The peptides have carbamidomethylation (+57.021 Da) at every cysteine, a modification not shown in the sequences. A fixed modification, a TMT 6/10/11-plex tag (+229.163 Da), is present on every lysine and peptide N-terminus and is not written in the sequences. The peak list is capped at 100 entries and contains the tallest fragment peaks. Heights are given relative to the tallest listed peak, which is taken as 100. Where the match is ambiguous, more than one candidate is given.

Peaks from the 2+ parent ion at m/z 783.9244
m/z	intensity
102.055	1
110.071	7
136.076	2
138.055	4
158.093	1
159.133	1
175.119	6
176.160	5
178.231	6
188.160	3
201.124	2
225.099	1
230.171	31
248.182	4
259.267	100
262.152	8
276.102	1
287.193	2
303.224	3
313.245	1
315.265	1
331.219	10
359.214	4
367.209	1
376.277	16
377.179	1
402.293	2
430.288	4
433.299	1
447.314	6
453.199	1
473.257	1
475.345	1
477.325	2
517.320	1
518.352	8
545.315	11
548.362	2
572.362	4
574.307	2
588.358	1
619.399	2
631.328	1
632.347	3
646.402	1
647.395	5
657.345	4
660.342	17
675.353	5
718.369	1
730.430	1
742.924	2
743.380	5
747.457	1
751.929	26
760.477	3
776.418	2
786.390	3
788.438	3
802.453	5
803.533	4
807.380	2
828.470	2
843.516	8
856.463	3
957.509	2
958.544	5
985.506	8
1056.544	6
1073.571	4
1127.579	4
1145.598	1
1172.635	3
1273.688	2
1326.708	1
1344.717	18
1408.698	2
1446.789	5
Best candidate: TVDDM(+15.99)IEAAK
Estimated probability: 0.99
Mods: oxidation on M5
Molecular formula: C61[13C]8H117N13[15N]2O23S
Theoretical neutral mass: 1565.8377 Da
Protein match: Pyridoxine kinase (pdxK, P39610)
Taxon: Bacillus subtilis
Stretches of unproven order: none
Annotation: 230.171 cleaved tag; 751.929 precursor-CH4SO^2; 660.342 b4; 376.277 y1; 545.315 b3; 331.219 b1; 843.516 y6-CH4SO; 518.352 y3; 985.506 b7-CH4SO; 447.314 y2; 1056.544 b8-CH4SO; 743.380 b5-CH4SO; 647.395 y4; 958.544 y7-CH4SO; 1073.571 y8-CH4SO; 1127.579 b9-CH4SO; 430.288 b2; 856.463 b6-CH4SO; 1172.635 y9-CH4SO; 760.477 y5; 303.224 a1; 632.347 a4; 402.293 a2; 807.380 b5; 102.055 Imm-E; 517.320 a3

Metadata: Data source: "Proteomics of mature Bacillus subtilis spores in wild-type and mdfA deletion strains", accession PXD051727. The sample is from Bacillus subtilis PY79. Conditions of this sample: strain: PY79; material: mature spores; extract: high pH reversed-phase peptide fraction; fraction: 1. Cleavage enzyme: trypsin. The data come from Orbitrap Fusion.